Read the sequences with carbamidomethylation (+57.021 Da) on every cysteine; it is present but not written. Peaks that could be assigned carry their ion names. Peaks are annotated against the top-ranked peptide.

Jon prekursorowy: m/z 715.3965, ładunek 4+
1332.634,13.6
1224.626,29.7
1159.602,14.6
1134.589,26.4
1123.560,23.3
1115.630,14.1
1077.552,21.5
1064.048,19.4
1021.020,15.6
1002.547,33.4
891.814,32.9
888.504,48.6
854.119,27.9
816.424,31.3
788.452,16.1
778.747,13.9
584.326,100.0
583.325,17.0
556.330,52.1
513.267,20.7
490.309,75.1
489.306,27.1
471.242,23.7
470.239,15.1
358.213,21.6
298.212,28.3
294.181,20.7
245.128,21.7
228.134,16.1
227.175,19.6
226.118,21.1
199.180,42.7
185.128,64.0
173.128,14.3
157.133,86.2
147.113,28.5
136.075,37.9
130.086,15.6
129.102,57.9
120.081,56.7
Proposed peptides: unassigned
Measured neutral mass: 2857.557 Da

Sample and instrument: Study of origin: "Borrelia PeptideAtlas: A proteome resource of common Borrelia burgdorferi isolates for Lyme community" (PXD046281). The sample was prepared from Borreliella burgdorferi. The sample: run type: fraction series; strain: B31-5A4; extract: total proteome, high pH reversed-phase fractionation; fraction: fraction 12.